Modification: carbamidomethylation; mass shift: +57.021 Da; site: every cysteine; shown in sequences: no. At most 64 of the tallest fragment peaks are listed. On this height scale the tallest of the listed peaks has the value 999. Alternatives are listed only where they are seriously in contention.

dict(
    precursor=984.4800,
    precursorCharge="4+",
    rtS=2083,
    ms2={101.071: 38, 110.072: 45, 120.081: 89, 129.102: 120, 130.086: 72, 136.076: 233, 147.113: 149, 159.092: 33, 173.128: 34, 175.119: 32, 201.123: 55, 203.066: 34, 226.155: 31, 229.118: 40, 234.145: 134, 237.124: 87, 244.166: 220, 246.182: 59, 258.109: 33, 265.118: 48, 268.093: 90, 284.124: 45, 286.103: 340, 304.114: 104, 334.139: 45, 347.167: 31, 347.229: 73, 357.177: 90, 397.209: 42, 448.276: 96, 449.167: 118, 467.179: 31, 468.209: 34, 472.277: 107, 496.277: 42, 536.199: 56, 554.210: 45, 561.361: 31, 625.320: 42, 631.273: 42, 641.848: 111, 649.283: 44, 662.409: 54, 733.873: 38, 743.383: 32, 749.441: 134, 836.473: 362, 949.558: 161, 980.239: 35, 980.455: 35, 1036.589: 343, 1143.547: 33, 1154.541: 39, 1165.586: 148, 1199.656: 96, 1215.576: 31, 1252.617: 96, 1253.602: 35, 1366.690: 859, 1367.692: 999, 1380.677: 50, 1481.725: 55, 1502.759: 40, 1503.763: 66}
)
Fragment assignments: 147.113 y1; 234.145 y2; 347.229 y3; 448.276 y4; 561.361 y5; 662.409 y6; 749.441 y7; 836.473 y8; 949.558 y9; 1036.589 y10; 1199.656 y11; 1502.759 y14; 1253.602 y23(2+); 129.102 y1-H2O; 130.086 y1-NH3; 641.848 y12-H2O(2+); 286.103 DST-H2O internal; 304.114 DST internal; 467.179 DSTY internal; 101.071 immonium Q; 136.076 immonium Y; 159.092 immonium W; 1503.763 y14+i
Best hit: WKVDNALQSGNSQESVTEQDSKDSTYSLSSTLTLSK selected as M+1
How sure: probable, 85%
Runners-up: another sequence or form - unlikely, 15%
Formula: C165H265N45O66
Matched intensity: 41%
Cleavages seen: 13 of 35
Observed mass: 3933.891 Da (M+1 peak)

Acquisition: Material from Homo sapiens was analysed. Fragmentation mode: HCD.